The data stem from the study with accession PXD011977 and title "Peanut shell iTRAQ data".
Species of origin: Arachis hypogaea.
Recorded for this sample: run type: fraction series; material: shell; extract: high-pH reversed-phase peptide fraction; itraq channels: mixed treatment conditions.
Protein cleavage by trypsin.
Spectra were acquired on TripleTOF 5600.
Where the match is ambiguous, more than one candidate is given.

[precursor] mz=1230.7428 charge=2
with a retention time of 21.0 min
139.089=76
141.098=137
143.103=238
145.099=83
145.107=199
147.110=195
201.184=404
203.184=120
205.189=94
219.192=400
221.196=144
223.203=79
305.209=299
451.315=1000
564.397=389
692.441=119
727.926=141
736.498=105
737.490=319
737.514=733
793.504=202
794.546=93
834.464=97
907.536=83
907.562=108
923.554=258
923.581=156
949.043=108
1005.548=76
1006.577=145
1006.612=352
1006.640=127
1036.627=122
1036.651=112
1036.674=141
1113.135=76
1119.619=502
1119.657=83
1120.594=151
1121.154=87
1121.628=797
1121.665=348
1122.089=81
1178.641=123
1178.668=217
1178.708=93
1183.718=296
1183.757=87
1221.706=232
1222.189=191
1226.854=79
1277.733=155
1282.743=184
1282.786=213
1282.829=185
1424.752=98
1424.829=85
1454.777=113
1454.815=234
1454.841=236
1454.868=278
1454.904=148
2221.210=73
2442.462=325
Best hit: (+304.21)-K(+304.21)GELFVGDVNTQLK(+304.21) (confident, 99%)
Modified residues: an iTRAQ 8-plex tag on the N-terminus, an iTRAQ 8-plex tag on K1 and an iTRAQ 8-plex tag on K14
Chemical formula: C90[13C]21H186N27[15N]3O31
Error: +7.9 ppm
Cleavages seen: 12 of 13
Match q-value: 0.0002
Neutral mass: 2459.471 Da
Order taken from the database: T11-Q12
Assignments: tag ion 305.209, y1+ 451.315, y2+ 564.397, b8++ 727.926, b1+ 737.514, y4+ 793.504, b2+ 794.546, y5+ 907.562, b3+ 923.581, b12++ 949.043, y6+ 1006.612, b4+ 1036.651, y7+ 1121.665, y8+ 1178.668, b5+ 1183.718, p-H2O++ 1221.706, y9+ 1277.733, b6+ 1282.786, y10+ 1424.829, b8+ 1454.841